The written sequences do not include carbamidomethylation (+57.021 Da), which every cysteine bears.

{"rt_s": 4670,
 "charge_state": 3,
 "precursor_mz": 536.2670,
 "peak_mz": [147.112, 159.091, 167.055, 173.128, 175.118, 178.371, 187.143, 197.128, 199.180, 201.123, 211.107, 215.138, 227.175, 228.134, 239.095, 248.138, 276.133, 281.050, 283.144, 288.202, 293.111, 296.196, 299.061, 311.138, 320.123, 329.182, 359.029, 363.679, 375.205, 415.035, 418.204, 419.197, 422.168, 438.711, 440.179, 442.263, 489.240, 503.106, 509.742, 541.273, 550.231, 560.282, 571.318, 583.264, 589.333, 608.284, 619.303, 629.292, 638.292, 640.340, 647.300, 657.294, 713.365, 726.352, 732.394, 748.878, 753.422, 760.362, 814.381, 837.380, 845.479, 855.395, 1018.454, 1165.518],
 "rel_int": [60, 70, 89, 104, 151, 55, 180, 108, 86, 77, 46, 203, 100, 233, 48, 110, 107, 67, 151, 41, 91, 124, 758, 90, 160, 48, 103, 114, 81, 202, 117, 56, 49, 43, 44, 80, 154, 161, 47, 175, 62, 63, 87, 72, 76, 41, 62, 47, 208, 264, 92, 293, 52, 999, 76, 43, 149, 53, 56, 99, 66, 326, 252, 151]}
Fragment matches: y1 +R 175.118, y3 +QD 418.204, y4 +A 489.240, y5 +A 560.282, y6 +S[Dehydrated] 629.292, y7 +P 726.352, y7^2 363.679, y8 +E 855.395, y9 +Y 1018.454, y10 +F 1165.518, y10^2 583.264, y11^2 +Q 647.300, b2 +LT 215.138, b4 +VQ 442.263, b5 +F 589.333, y8-H2O 837.380, y8-H2O^2 419.197, y11-H2O^2 638.292, b2-H2O 197.128, b3-H2O 296.196, b5-H2O 571.318, a2 187.143, int TV-CO 173.128, int TV 201.123, int VQ 228.134, int QF-CO 248.138, int QF 276.133, int FY-CO 283.144, int YE 293.111, int FY 311.138, int TVQ 329.182, int FYE-H2O 422.168, int FYE 440.179
Top candidate: LTVQFYEPS[Dehydrated]AAQDR
Confidence in the match: 90%
Not ruled out: none found
PTMs: dehydration on S9; Chemical formula: C72H107N19O23; Theoretical neutral mass: 1605.7787 Da; Explained intensity: 57%; Backbone bonds with an ion: 11 of 13; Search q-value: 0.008

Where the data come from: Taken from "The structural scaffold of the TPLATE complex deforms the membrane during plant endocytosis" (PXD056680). Sample origin: Arabidopsis thaliana. Protease used: trypsin.